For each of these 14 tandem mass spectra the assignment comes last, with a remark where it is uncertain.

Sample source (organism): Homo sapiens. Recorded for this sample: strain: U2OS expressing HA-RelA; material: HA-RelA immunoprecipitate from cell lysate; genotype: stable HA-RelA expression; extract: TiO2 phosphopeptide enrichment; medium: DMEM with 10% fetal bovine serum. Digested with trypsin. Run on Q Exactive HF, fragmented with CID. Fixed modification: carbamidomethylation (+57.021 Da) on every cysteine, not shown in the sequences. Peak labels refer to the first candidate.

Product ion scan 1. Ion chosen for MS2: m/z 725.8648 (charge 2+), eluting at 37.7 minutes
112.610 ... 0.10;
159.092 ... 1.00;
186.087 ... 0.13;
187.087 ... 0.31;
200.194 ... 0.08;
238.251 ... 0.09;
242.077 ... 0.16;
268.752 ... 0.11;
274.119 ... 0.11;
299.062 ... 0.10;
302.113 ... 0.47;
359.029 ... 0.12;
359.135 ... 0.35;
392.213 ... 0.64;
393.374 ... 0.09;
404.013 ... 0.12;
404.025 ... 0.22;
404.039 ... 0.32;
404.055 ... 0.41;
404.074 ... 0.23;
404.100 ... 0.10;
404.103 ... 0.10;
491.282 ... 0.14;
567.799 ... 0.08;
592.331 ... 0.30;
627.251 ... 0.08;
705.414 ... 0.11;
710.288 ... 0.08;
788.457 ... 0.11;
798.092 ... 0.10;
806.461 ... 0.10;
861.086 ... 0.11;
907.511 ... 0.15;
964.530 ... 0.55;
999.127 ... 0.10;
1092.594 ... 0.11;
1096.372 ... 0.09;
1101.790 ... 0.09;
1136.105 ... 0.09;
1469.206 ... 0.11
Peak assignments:
964.530: y9
1092.594: y10
359.135: b3
159.092: imm W
Best match: WGDQDRPPPGLGR
Confidence in the match: uncertain
Measured neutral mass: 1449.715 Da

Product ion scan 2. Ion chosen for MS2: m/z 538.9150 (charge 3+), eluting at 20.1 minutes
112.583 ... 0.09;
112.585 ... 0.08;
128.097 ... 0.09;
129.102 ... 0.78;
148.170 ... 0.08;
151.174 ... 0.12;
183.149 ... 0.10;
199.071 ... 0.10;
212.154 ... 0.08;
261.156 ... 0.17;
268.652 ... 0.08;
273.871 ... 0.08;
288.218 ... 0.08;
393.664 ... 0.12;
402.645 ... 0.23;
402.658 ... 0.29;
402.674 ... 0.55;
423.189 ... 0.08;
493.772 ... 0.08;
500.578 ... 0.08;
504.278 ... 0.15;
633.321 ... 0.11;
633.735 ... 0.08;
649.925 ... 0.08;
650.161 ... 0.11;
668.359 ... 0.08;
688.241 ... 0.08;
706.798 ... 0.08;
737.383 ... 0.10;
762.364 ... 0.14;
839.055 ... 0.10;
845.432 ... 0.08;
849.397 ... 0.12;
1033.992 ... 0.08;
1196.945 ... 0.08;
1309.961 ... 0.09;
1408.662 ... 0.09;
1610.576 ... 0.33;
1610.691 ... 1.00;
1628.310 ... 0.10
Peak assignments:
261.156: y3
504.278: y5
633.321: y6
762.364: y7
849.397: y8
129.102: y1-H2O
668.359: b6-H3PO4
Best match: KVELS[Phospho]ESEEDKGGK
Confidence in the match: probable
Calculated mass: 1613.7186 Da; Intensity explained: 24%; Measured neutral mass: 1613.723 Da

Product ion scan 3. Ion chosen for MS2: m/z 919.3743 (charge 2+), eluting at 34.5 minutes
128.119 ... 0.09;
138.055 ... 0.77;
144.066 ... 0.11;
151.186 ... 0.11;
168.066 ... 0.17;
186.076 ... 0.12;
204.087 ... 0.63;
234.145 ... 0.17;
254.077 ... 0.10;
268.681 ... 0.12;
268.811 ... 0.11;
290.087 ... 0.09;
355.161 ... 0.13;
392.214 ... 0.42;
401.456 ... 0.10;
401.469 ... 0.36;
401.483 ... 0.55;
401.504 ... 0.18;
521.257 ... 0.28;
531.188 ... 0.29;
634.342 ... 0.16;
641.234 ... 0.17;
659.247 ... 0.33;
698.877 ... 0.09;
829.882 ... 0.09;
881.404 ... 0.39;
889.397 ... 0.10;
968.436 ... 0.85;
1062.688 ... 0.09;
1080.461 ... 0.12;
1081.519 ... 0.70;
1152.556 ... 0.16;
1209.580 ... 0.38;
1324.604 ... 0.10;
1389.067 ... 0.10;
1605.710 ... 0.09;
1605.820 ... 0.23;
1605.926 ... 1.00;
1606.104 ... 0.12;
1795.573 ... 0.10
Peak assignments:
234.145: y2
392.214: y4
521.257: y5
634.342: y6
881.404: y8
968.436: y9
1081.519: y10
1152.556: y11
1209.580: y12
1324.604: y13
531.188: b5-H3PO4
659.247: b7-H3PO4
Best match: S[Phospho]VSCDGALSSCIESASK
Confidence in the match: favoured
Competing matches: SVS[Phospho]CDGALSSCIESASK [outside chance]
Measured neutral mass: 1836.734 Da

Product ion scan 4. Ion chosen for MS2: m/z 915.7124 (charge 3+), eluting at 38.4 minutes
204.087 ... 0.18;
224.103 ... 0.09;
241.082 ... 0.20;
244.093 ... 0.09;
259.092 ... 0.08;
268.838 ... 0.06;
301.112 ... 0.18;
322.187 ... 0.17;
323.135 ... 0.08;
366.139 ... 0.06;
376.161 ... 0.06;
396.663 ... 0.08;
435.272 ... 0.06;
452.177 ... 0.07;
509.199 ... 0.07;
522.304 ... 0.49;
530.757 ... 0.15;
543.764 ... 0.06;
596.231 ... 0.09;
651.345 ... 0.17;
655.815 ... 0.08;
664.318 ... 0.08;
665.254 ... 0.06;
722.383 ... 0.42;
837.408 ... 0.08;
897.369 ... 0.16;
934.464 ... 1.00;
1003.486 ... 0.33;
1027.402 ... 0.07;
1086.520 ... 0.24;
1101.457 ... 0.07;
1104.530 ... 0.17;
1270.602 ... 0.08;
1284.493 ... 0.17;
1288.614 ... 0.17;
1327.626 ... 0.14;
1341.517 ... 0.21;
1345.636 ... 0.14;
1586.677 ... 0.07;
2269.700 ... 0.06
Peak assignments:
322.187: y2
435.272: y3
522.304: y4
651.345: y5
722.383: y6
837.408: y7
934.464: y8
1101.457: y9
1003.486: y9-H3PO4
1104.530: y10-H3PO4
1288.614: y12-H3PO4
1345.636: y13-H3PO4
323.135: b3-NH3
452.177: b4-NH3
509.199: b5-NH3
596.231: b6-NH3
897.369: b9-H2O
1027.402: b10-NH3
1284.493: b12-H2O
1341.517: b13-H2O
241.082: int EE-H2O
244.093: int NE
259.092: int EE
301.112: int NEG
Best match: QPNEGSSSQEEEGPSTS[Phospho]PDAESLFR
Confidence in the match: probable
Calculated mass: 2744.1087 Da; Intensity explained: 75%; Measured neutral mass: 2744.115 Da

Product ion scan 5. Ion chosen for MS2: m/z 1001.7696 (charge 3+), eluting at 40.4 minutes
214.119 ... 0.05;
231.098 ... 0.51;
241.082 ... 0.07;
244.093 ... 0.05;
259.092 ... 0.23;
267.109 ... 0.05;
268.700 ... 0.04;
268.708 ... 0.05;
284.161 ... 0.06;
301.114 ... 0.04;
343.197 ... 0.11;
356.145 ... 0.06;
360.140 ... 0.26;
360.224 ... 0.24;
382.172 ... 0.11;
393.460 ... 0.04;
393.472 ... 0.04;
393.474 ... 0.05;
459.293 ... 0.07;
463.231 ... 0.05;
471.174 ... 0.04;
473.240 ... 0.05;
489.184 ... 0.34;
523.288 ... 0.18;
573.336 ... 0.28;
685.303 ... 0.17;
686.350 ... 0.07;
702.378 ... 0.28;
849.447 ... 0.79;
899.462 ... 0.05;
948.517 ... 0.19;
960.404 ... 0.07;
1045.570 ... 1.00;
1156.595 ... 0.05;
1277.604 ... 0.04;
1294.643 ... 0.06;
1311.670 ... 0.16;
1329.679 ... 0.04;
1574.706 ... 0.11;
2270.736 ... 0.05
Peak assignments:
360.224: y3
459.293: y4
573.336: y5
702.378: y6
849.447: y7
948.517: y8
1045.570: y9
523.288: y9 2+
231.098: b2
360.140: b3
489.184: b4
685.303: b6
343.197: y3-NH3
1156.595: y10-NH3
1329.679: y12-H3PO4
471.174: b4-H2O
214.119: int NV
241.082: int EE-H2O
244.093: int DQ
259.092: int EE
284.161: int PVS
356.145: int EEP
473.240: int PVFE
686.350: int PVFENV
Best match: TEEEPVSGSSGSWDQS[Phospho]SQPVFENVNVK
Confidence in the match: outside chance
Competing matches: TEEEPVSGSSGSWDQSS[Phospho]QPVFENVNVK [outside chance]; TEEEPVSGS[Phospho]SGSWDQSSQPVFENVNVK [outside chance]; TEEEPVSGSSGS[Phospho]WDQSSQPVFENVNVK [outside chance]
Measured neutral mass: 3002.287 Da

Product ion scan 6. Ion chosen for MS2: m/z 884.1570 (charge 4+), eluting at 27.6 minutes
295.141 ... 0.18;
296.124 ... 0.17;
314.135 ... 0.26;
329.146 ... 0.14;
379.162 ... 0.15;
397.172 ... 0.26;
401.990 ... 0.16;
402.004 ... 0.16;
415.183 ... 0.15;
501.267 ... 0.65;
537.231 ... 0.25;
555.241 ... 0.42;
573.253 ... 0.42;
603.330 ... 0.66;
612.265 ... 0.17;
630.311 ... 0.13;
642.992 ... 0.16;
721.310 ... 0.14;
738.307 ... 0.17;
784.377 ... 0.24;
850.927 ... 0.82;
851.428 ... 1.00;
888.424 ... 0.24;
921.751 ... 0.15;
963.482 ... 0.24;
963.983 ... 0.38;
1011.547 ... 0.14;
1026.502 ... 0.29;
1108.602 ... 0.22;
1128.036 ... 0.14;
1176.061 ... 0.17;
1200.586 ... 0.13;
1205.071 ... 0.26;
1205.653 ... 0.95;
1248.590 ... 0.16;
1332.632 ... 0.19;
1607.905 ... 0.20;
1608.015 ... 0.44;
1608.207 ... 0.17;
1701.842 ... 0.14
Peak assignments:
501.267: y4
630.311: y5
1011.547: y9
1108.602: y10
1205.653: y11
603.330: y11 2+
850.927: y15 2+
963.482: y17 2+
1026.502: y19-H3PO4 2+
1176.061: y22-H3PO4 2+
296.124: int PES-H2O
314.135: int PES
329.146: int SGPS
415.183: int PEST
573.253: int PESTSA
721.310: int PQPCTH
851.428: y15 2+ 13C
963.983: y17 2+ 13C
Best match: SLPESTSAPASGPSDGS[Phospho]PQPCTHPPGPVKEPQEK
Confidence in the match: probable
Calculated mass: 3532.5818 Da; Intensity explained: 60%; Measured neutral mass: 3532.599 Da

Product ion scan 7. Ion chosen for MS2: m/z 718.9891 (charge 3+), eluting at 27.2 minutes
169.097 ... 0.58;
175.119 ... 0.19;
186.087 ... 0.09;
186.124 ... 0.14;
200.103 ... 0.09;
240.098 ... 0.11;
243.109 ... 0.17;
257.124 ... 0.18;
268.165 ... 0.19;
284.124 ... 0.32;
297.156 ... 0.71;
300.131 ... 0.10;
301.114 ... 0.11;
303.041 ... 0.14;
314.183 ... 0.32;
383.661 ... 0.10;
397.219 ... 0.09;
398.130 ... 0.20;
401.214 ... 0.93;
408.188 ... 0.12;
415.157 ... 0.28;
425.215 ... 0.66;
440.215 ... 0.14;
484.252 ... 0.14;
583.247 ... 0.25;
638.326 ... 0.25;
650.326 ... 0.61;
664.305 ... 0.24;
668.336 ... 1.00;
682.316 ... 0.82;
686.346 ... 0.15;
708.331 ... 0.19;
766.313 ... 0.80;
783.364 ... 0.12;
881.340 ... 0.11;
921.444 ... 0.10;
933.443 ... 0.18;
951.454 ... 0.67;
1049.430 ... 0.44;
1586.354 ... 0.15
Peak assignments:
175.119: y1
401.214: y3
766.313: y6
383.661: y6 2+
881.340: y7
1049.430: y9
243.109: b3
300.131: b4
415.157: b5
583.247: b7
682.316: b8
484.252: y4-H3PO4
668.336: y6-H3PO4
783.364: y7-H3PO4
951.454: y9-H3PO4
398.130: b5-NH3
664.305: b8-H2O
169.097: int PA
186.087: int GQ
200.103: int AQ
257.124: int QQ
268.165: int PAV
284.124: int DPA
297.156: int PAQ
301.114: int QGD
425.215: int PAQQ
Best match: GGQGDPAVPAQQPADPST[Phospho]PER
Confidence in the match: probable
Calculated mass: 2153.9379 Da; Intensity explained: 78%; Measured neutral mass: 2153.945 Da

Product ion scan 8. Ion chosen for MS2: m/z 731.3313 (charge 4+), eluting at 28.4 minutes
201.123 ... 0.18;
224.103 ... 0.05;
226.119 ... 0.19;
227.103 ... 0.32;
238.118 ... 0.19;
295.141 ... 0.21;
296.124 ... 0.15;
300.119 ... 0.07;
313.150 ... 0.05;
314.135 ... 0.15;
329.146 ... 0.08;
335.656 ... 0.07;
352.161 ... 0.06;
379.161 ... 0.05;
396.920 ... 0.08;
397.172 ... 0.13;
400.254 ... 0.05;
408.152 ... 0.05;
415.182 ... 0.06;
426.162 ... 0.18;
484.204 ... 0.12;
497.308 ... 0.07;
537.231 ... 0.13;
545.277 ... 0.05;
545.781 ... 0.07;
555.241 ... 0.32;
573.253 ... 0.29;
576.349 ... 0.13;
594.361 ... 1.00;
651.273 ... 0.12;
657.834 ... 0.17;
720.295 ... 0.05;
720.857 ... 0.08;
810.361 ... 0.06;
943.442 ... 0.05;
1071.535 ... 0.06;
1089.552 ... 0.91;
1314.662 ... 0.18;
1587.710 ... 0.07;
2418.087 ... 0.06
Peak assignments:
400.254: y4
497.308: y5
594.361: y6
1089.552: y10
545.277: y10 2+
1314.662: y12
657.834: y12 2+
201.123: b2
1071.535: y10-H2O
720.857: y14-H3PO4 2+
226.119: int PQ
227.103: int PE
296.124: int PES-H2O
300.119: int PSD
313.150: int PASG
314.135: int PES
329.146: int SGPS
415.182: int PEST
573.253: int PESTSA
545.781: y10 2+ 13C
Best match: SLPESTSAPASGPSDGS[Phospho]PQPCTHPPGPVK
Confidence in the match: favoured
Measured neutral mass: 2921.296 Da

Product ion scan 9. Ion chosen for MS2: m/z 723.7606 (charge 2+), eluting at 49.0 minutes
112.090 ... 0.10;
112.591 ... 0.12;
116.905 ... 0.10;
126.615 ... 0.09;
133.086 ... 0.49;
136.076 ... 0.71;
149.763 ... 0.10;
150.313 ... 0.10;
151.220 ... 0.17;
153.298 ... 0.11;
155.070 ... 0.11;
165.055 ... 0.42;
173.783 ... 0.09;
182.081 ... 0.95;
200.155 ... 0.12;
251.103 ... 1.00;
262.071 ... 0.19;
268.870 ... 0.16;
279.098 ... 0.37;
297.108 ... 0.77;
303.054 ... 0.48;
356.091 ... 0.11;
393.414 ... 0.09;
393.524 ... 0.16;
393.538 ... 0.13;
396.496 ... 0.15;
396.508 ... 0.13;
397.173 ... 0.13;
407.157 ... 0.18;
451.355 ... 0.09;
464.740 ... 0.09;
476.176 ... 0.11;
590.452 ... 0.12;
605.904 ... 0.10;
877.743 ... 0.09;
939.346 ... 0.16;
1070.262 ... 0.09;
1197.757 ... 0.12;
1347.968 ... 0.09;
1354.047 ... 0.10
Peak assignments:
182.081: y1
297.108: y2
279.098: b2
407.157: b3
939.346: b8-H3PO4
251.103: a2
136.076: imm Y
Best match: DYQYS[Phospho]DQGIDY
Confidence in the match: secure
Calculated mass: 1445.5024 Da; Intensity explained: 46%; Measured neutral mass: 1445.507 Da

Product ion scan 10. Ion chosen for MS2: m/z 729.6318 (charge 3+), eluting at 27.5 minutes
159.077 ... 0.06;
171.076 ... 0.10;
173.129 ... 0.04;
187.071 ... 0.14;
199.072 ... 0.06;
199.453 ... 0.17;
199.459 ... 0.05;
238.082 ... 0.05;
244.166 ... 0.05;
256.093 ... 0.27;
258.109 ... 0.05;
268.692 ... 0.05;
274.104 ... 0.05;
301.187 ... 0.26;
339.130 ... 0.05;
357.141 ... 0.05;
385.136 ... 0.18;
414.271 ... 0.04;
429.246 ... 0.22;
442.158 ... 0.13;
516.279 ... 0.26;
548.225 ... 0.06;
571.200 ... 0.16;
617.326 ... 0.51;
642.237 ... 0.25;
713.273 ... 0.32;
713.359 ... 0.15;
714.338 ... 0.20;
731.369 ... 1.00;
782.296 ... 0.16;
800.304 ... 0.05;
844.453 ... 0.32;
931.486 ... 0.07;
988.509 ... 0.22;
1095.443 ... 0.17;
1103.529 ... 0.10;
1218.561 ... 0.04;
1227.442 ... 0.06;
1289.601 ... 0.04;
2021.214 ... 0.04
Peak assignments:
244.166: y2
301.187: y3
429.246: y5
516.279: y6
617.326: y7
731.369: y8
844.453: y9
931.486: y10
988.509: y11
1103.529: y12
1218.561: y13
1289.601: y14
713.359: y8-H2O
714.338: y8-NH3
199.072: b2-H3PO4
256.093: b3-H3PO4
385.136: b4-H3PO4
442.158: b5-H3PO4
571.200: b6-H3PO4
642.237: b7-H3PO4
713.273: b8-H3PO4
800.304: b9-H3PO4
159.077: int AS
187.071: int EG
258.109: int GEA
274.104: int SAD
Best match: S[Phospho]EGEGEAASADDGSLNTSGAGPK
Confidence in the match: secure
Calculated mass: 2185.8648 Da; Intensity explained: 83%; Measured neutral mass: 2185.874 Da

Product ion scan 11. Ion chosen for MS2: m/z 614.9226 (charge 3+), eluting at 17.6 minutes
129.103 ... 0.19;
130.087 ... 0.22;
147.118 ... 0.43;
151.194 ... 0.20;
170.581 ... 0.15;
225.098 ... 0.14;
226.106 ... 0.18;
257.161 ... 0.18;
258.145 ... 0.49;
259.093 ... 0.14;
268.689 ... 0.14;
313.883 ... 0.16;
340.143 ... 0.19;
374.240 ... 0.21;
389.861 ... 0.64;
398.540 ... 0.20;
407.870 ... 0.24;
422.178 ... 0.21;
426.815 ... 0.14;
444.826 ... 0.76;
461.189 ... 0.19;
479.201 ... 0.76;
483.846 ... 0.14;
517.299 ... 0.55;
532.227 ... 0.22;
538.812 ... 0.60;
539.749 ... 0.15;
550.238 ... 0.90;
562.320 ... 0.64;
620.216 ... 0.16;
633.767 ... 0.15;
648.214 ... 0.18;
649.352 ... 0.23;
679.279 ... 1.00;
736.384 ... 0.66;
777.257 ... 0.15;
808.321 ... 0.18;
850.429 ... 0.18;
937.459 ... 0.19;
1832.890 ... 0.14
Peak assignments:
374.240: y3
562.320: y5
649.352: y6
736.384: y7
850.429: y8
937.459: y9
225.098: b2
648.214: b7
777.257: b8
129.103: y1-H2O
130.087: y1-NH3
257.161: y2-H2O
258.145: y2-NH3
422.178: b5-H3PO4
479.201: b6-H3PO4
550.238: b7-H3PO4
679.279: b8-H3PO4
340.143: b8-H3PO4 2+
808.321: b9-H3PO4
620.216: a7
259.093: int EE
Best match: HSAGS[Phospho]GAEESNSSSTVQK
Confidence in the match: probable
Competing matches: HS[Phospho]AGSGAEESNSSSTVQK [outside chance]
Calculated mass: 1841.7429 Da; Intensity explained: 57%; Measured neutral mass: 1841.746 Da

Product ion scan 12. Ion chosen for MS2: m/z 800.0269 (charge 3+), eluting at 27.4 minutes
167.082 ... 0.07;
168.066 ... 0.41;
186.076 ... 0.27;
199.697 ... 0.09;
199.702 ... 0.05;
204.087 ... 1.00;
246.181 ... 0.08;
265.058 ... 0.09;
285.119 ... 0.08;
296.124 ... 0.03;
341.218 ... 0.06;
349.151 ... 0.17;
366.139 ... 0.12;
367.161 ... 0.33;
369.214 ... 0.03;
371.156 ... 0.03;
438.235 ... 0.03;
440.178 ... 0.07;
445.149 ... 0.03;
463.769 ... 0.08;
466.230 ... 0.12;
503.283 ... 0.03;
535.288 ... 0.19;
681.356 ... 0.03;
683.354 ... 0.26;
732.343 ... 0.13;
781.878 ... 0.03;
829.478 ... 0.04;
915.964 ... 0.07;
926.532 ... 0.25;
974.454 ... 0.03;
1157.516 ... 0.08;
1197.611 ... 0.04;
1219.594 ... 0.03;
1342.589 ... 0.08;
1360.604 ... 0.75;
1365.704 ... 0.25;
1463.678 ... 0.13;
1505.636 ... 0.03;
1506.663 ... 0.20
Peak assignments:
246.181: y2
503.283: y4
829.478: y7
926.532: y8
463.769: y8 2+
1463.678: y13
732.343: y13 2+
781.878: y14 2+
1197.611: y11-H3PO4
1365.704: y13-H3PO4
683.354: y13-H3PO4 2+
285.119: b3-H2O
369.214: int PTAV
371.156: int PASD
681.356: int PPTKQE
Best match: SSQPS[Phospho]PTAVPASDS[Phospho]PPTKQEVK
Confidence in the match: uncertain
Competing matches: SS[Phospho]QPSPTAVPASDS[Phospho]PPTKQEVK [outside chance]; S[Phospho]SQPSPTAVPASDS[Phospho]PPTKQEVK [outside chance]; SSQPS[Phospho]PTAVPAS[Phospho]DSPPTKQEVK [outside chance]
Measured neutral mass: 2397.059 Da

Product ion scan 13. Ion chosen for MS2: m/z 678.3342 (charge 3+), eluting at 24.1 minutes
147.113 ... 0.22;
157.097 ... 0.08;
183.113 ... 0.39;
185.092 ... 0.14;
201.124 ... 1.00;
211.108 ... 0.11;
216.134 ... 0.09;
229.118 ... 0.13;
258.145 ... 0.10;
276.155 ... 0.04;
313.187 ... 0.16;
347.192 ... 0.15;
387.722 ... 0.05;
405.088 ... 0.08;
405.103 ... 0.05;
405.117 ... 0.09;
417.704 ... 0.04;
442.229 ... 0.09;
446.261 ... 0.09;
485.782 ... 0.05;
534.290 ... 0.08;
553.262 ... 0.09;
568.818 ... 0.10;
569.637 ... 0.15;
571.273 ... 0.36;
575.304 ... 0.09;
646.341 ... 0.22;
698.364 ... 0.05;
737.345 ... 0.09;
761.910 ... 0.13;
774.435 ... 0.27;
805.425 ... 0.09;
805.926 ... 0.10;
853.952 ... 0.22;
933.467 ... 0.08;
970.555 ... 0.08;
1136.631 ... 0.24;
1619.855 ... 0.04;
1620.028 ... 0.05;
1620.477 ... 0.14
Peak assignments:
147.113: y1
276.155: y2
347.192: y3
446.261: y4
575.304: y5
646.341: y6
774.435: y7
387.722: y7 2+
970.555: y9
485.782: y9 2+
229.118: b2
258.145: y2-H2O
1136.631: y11-H3PO4
568.818: y11-H3PO4 2+
761.910: y14-H3PO4 2+
805.425: y15-H3PO4 2+
853.952: y16-H3PO4 2+
211.108: b2-H2O
201.124: a2
157.097: int PS-CO
185.092: int PS
216.134: int SK
313.187: int PSK
442.229: int PSKE
571.273: int PSKEE
805.926: y15-H3PO4 2+ 13C
Best match: EVPSKEEPS[Phospho]PVKAEVAEK
Confidence in the match: secure
Calculated mass: 2031.9766 Da; Intensity explained: 75%; Measured neutral mass: 2031.981 Da

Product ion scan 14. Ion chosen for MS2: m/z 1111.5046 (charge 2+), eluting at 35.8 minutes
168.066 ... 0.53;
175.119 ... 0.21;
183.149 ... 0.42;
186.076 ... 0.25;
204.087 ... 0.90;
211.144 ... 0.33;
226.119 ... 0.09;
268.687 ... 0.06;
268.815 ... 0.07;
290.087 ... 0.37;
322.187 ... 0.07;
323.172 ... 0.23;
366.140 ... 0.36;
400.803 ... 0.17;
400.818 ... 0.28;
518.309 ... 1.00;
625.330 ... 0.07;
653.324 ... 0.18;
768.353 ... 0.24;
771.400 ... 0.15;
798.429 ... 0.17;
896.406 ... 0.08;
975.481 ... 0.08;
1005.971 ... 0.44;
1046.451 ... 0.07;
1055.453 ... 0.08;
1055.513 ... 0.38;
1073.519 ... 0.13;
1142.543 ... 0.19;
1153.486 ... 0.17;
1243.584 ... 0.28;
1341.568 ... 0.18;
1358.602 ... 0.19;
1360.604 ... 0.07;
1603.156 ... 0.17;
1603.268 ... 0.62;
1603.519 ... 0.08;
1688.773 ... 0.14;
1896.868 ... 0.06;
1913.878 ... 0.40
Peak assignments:
175.119: y1
322.187: y2
518.309: y4
896.406: y7
1153.486: y9
1341.568: y11
211.144: b2
798.429: y7-H3PO4
1055.513: y9-H3PO4
1142.543: y10-H3PO4
1243.584: y11-H3PO4
1688.773: y16-H3PO4
1913.878: y18-H3PO4
1005.971: y19-H3PO4 2+
1046.451: y19-NH3 2+
183.149: a2
226.119: int PQ
323.172: int PPQ
Best match: LPPQSSGVDTSPCPNS[Phospho]PVFR
Confidence in the match: secure
Calculated mass: 2220.9875 Da; Intensity explained: 49%; Measured neutral mass: 2220.995 Da